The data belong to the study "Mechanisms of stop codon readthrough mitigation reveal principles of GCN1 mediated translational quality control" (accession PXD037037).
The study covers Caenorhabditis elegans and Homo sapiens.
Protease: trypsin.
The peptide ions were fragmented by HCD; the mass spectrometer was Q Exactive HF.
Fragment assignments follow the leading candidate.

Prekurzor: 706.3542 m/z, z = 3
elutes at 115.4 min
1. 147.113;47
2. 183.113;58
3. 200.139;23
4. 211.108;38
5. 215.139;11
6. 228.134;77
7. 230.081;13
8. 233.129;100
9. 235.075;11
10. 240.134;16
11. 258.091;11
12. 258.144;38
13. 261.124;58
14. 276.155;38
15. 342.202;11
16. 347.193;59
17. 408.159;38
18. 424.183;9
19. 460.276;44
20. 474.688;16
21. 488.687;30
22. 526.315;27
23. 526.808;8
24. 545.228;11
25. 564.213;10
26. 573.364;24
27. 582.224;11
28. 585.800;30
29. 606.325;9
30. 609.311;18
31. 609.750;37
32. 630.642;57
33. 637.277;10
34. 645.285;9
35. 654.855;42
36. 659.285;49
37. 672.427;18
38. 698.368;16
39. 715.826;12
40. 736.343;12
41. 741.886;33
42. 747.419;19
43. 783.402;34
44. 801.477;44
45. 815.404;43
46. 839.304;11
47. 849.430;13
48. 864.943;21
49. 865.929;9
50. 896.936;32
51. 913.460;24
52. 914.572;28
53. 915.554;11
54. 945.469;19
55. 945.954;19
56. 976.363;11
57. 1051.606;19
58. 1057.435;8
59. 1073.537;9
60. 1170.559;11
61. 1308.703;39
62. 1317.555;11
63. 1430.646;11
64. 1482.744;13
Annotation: 147.11 y1 +K; 276.16 y2 +E; 347.19 y3 +A; 460.28 y4 +L; 573.36 y5 +I; 672.43 y6 +V; 801.48 y7 +E; 914.57 y8 +I; 1051.61 y9 +H; 526.32 y9++; 606.33 y10++ +C[Carbamidomethyl]; 1308.70 y11 +P; 654.86 y11++; 698.37 y12++ +S; 1482.74 y13 +S; 741.89 y13++; 815.40 y14++ +M[Oxidation]; 896.94 y15++ +Y; 945.47 y16++ +P; 630.64 y16+++; 228.13 b2 +IN; 258.14 y2-H2O; 783.40 y14-CH4SO++; 913.46 y16-CH4SO++; 211.11 b2-NH3; 200.14 a2; 233.13 int. PY-CO; 235.08 int. M[Oxidation]S; 258.09 int. PC[Carbamidomethyl]; 261.12 int. PY; 342.20 int. IEV; 408.16 int. PYM[Oxidation]; 582.22 int. PYM[Oxidation]SS; 637.28 int. PC[Carbamidomethyl]HIE; 736.34 int. PC[Carbamidomethyl]HIEV
Possible sequences:
* INPYM[Oxidation]SSPC[Carbamidomethyl]HIEVILAEK, probability 0.99
Mods: oxidation on M5 and carbamidomethylation on C9
Error: +3.5 ppm
Intensity explained: 69%
Backbone bonds with an ion: 16 of 17
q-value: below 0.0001
Organism: Caenorhabditis elegans
Residues the ladder does not order: I1-N2